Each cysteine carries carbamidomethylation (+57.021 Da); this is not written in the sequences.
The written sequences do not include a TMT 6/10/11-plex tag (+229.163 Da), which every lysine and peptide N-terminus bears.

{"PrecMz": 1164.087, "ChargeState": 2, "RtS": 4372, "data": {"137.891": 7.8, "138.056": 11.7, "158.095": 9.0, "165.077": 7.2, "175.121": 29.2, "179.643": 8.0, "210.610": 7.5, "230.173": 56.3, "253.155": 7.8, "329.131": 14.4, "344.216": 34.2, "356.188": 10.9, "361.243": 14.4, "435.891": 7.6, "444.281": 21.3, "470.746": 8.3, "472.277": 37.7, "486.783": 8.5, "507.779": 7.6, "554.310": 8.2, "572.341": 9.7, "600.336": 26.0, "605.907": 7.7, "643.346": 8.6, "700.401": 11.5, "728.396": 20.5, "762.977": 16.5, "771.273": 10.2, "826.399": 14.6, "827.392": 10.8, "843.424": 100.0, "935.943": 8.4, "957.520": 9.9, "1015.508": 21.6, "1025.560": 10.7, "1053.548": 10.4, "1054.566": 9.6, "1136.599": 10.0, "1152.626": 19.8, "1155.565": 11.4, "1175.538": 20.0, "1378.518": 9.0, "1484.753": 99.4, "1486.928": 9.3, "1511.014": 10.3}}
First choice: NQQQDPLVCPAYQAYFR [99%]
Modified residues: only the fixed ones | Calculated monoisotopic mass: 2326.1367 Da | Matched intensity: 68% | Bonds covered: 8 of 16 | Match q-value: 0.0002 | Observed mass: 2326.159 Da | Order taken from the database: P6-V8, P10-F16
Fragment assignments: 158.095 = y1-NH3, 175.121 = y1, 230.173 = intact tag, 329.131 = int(CPA), 344.216 = b1, 444.281 = a2, 472.277 = b2, 572.341 = a3, 600.336 = b3, 700.401 = a4, 728.396 = b4, 826.399 = b5-NH3, 843.424 = b5, 1015.508 = y8, 1152.626 = b8, 1155.565 = prec-NH3 2+, 1175.538 = y9, 1484.753 = y12

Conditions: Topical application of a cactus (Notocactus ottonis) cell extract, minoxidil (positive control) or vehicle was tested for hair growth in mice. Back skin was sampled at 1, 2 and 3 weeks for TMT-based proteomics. The sample: organism: Mus musculus; material: skin; treatment: vehicle (propylene glycol, ethanol, water); time: 1 week; fraction: 4. The proteins had been digested by trypsin. The spectra come from Q Exactive, and fragmentation was by HCD.